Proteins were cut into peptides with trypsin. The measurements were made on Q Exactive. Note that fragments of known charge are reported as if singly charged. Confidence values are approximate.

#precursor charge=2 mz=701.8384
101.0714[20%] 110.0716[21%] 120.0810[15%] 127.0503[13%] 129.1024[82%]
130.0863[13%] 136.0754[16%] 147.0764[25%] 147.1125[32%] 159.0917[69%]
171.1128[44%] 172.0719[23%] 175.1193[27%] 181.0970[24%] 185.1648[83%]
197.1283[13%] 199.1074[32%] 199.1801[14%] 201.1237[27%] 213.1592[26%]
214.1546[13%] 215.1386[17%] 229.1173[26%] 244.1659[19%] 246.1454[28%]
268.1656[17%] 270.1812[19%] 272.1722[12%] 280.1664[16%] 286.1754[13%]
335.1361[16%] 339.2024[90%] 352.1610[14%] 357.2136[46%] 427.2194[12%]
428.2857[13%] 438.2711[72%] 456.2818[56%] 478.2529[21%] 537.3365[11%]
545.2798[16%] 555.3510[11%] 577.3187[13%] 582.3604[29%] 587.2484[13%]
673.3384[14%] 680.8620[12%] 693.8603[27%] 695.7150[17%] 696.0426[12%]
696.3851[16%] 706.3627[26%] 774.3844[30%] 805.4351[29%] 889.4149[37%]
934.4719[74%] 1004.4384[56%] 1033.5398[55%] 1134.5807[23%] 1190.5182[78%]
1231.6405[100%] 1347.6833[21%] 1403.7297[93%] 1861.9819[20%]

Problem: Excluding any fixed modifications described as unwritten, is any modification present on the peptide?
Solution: No modification to report.

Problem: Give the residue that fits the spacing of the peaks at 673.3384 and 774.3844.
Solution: The spacing of 101.0460 matches threonine (T), whose residue mass is 101.0477.

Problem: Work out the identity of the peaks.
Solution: [(175.1193, "y_1+"), (545.2798, "y_4+"), (673.3384, "y_5+"), (774.3844, "y_6+"), (889.4149, "y_7+"), (1004.4384, "y_8+"), (1190.5182, "y_9+"), (213.1592, "b_2+"), (587.2484, "y_9-NH3++"), (185.1648, "a_2+"), (101.0714, "Imm-Q"), (159.0917, "Imm-W")]

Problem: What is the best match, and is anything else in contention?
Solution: VIWDDTQQQNR
Probability: 0.99